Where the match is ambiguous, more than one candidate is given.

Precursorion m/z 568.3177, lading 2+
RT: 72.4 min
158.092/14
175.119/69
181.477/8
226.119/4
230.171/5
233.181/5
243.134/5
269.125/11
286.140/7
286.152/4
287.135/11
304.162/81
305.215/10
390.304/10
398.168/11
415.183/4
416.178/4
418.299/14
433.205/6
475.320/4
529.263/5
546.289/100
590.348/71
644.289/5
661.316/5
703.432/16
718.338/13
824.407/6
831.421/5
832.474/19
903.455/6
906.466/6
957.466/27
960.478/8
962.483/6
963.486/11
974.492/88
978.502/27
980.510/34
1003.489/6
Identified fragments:
mz,ion
175.119,y1 +R
304.162,y2 +E
433.205,y3 +E
546.289,y4 +I
661.316,y5 +D
718.338,y6 +G
418.299,b1 +[TMTpro]-I
475.320,b2 +G
590.348,b3 +D
703.432,b4 +I
832.474,b5 +E
158.092,y1-NH3
286.152,y2-H2O
287.135,y2-NH3
416.178,y3-NH3
529.263,y4-NH3
644.289,y5-NH3
390.304,a1
243.134,int. IE
286.140,int. GDI
415.183,int. GDIE
305.215,intact tag
Matches:
  [TMTpro]-IGDIEER - 75%
  [TMTpro]-LGDLEER - 20%

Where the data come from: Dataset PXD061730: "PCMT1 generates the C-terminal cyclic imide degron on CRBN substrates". Species in the dataset: Homo sapiens and Mus musculus. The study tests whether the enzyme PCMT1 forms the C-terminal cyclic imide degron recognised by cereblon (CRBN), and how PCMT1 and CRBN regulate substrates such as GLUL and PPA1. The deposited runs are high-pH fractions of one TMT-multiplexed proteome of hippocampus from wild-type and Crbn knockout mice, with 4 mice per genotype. Conditions of this sample: run type: fraction series; material: hippocampus; tmt channels: wild type and Crbn knockout mice (4 each); fraction: 7. Digestion: trypsin. MS/MS on Orbitrap Eclipse, fragmentation by HCD.